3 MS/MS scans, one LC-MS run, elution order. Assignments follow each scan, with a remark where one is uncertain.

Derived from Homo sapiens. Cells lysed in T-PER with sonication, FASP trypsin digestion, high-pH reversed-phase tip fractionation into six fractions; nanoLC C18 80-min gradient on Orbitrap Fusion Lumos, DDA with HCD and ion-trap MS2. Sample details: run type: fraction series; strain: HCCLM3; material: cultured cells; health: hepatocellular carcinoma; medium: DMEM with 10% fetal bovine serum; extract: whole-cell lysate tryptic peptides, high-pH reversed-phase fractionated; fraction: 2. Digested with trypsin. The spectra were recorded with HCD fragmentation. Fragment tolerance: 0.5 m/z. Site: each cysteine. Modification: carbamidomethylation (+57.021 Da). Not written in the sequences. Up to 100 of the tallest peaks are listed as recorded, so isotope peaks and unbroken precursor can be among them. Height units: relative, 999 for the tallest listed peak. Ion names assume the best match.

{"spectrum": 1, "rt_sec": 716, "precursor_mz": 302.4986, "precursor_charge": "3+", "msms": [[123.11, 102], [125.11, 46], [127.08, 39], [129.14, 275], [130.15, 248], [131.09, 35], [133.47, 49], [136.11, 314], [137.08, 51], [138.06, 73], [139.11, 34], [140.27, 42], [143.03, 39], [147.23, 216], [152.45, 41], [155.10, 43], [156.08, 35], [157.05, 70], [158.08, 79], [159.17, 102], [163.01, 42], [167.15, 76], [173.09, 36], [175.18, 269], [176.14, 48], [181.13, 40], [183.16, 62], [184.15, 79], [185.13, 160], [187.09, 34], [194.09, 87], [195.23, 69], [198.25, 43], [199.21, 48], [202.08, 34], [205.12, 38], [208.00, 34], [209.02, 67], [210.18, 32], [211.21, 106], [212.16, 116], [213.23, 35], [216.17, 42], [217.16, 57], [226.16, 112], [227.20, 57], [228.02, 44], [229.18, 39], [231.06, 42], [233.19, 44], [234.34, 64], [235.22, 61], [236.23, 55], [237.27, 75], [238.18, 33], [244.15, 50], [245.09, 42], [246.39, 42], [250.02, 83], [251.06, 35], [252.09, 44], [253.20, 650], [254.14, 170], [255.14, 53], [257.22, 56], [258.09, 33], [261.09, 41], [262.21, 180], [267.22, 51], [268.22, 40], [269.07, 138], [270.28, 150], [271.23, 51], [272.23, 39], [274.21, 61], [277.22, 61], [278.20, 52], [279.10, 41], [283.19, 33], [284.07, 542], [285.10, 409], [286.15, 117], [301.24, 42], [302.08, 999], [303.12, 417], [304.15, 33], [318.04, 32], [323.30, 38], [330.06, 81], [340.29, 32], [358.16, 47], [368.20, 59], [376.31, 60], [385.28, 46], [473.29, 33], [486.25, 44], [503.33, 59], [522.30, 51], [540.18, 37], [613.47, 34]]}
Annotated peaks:
175.18  y1
158.08  y1-NH3
167.15  b2-H2O
185.13  b2 or b4^2
269.07  y5^2 or b6^2
Best match: SPSPAPPPR (50%)

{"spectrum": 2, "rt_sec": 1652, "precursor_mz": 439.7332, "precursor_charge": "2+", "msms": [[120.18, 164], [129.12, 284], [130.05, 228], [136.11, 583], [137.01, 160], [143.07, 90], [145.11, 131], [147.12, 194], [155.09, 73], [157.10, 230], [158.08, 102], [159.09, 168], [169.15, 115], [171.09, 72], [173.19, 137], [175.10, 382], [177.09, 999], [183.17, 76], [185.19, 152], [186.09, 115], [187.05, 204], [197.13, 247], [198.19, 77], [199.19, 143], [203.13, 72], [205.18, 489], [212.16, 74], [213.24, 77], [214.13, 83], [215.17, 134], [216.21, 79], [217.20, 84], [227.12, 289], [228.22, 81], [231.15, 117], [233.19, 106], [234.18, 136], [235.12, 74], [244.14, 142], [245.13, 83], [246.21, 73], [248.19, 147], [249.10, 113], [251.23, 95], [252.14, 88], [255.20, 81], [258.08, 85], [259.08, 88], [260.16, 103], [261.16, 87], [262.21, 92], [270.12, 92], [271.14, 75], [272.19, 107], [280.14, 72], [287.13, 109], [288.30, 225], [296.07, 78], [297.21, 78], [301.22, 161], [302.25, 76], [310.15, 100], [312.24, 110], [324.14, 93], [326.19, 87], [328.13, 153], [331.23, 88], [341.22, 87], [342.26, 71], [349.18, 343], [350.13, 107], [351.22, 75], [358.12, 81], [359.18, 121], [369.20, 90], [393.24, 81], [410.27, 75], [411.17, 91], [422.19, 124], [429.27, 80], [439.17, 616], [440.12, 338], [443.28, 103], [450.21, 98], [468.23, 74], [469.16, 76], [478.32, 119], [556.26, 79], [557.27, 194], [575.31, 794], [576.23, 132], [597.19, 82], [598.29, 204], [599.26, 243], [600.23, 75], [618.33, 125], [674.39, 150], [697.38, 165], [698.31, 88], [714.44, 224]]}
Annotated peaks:
147.12  y1
248.19  y2
349.18  y3
478.32  y4
575.31  y5
674.39  y6
205.18  b2
129.12  y1-H2O
187.05  b2-H2O
177.09  a2
120.18  imm. F
350.13  y3 iso1
576.23  y5 iso1
Best match: GFVPETTK (98%)
PTMs: none
Matched intensity: 27%
Order not shown by the fragments: G1-F2

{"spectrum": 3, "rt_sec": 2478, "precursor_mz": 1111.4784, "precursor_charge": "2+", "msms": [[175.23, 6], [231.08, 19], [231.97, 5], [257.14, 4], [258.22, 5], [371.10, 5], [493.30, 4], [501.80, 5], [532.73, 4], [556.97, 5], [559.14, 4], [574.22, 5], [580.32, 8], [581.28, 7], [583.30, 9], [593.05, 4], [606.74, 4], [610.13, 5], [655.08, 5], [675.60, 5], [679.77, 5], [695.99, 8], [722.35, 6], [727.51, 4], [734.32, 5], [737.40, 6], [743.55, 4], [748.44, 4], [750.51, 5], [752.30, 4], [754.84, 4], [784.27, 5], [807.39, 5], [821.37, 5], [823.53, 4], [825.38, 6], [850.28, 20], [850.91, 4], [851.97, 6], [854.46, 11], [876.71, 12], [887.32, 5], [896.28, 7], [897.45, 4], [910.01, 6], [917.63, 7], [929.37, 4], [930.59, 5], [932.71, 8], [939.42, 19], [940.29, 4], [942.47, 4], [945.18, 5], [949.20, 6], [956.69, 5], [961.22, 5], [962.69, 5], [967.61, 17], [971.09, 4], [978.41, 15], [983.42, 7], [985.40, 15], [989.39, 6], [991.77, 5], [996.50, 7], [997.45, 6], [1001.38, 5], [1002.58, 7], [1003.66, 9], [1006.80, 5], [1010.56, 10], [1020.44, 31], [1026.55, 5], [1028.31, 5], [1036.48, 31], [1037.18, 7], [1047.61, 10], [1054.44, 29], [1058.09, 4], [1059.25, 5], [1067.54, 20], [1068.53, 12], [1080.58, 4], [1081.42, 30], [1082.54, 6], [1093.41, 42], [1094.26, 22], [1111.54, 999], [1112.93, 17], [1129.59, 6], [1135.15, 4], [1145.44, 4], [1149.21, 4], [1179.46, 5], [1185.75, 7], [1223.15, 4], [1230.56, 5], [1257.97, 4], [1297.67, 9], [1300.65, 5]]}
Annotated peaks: none made
Best match: none found